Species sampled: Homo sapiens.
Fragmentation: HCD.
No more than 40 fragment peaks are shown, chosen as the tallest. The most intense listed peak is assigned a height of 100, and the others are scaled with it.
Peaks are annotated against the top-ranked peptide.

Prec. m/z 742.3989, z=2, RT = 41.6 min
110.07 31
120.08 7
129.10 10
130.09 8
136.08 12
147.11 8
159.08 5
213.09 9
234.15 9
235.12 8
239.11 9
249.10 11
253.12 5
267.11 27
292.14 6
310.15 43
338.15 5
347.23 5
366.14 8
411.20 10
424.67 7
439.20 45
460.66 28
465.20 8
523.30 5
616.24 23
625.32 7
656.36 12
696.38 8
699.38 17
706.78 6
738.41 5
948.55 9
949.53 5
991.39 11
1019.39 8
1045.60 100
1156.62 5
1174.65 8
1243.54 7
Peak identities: y(1) 147.11; y(2) 234.15; y(3) 347.23; y(5) 625.32; y(6) 738.41; y(8) 948.55; y(9) 1045.60; y(9)++ 523.30; y(10) 1174.65; y(11)++ 656.36; b(3) 310.15; b(4) 439.20; y(1)-H2O 129.10; y(1)-NH3 130.09; b(3)-H2O 292.14; a(4) 411.20; internal HE-CO 239.11; internal HE-H2O 249.10; internal HE 267.11; internal AHE 338.15; internal PPLLYD 699.38; immonium H 110.07; immonium Y 136.08
Sequence: TAHEPPLLYDLSK
Conf.: 99%
Lower-ranked matches: none close
Modified residues: none; Matched intensity: 72%; Backbone bonds with an ion: 9 of 12; From protein: Arylsulfatase A (ARSA, P15289); Protein positions: 421-433; Taxon: Homo sapiens; Precursor neutral mass: 1482.783 Da